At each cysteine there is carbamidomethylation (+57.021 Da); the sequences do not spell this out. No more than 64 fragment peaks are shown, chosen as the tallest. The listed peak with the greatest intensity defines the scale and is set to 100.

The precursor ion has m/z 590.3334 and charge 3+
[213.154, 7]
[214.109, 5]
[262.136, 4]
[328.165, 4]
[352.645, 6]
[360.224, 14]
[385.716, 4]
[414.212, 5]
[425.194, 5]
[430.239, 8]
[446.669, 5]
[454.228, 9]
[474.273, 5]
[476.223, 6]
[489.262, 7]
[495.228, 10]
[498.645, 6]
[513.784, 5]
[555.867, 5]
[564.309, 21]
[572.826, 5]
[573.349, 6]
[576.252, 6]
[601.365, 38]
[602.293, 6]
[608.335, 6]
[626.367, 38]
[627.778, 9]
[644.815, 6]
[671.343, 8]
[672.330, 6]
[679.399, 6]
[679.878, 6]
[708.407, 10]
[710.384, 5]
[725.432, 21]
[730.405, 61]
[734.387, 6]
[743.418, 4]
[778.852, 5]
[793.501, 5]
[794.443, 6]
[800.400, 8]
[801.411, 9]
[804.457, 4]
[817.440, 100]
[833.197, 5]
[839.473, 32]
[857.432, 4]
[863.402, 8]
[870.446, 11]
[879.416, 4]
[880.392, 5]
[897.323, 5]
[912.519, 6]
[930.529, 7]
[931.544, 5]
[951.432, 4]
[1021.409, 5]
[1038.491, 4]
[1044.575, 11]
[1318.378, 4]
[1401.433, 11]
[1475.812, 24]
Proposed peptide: KFPGPVVNLSEIQNVK [confident]
Mods: none | Elemental formula: C81H133N21O23 | Precursor error: -5.6 ppm | Explained intensity: 59% | Backbone bonds with an ion: 8 of 15 | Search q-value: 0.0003 | Protein: Small muscular protein (Smpx, Q9DC77) | Measured neutral mass: 1767.978 Da | Residues whose order the peaks leave open: K1-G4, P5-V6, I12-Q13, N14-K16
Peak labels: {"y3": 360.224, "y5": 601.365, "y6": 730.405, "y7": 817.440, "y8": 930.529, "y9": 1044.575, "b4": 430.239, "b6": 626.367, "b7": 725.432, "b8": 839.473, "y7-NH3": 800.400, "y8-H2O": 912.519, "y9-H2O^2": 513.784, "y14-H2O": 1475.812, "b7-NH3": 708.407, "internal PGPVVN": 564.309}

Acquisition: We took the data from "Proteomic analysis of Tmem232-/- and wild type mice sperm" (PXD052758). In terms of species, the sample is from Mus musculus. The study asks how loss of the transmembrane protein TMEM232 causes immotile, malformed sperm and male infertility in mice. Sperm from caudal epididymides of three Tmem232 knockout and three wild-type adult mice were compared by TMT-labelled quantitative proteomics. Experimental condition: material: sperm from caudal epididymis; time: 8 weeks old; multiplexed genotypes: Tmem232 knockout and wild type. Protease for the digest: trypsin. Data acquired on timsTOF Pro. These are deconvoluted peaks, so an ion of higher charge, the precursor included, can appear at its 1+ m/z.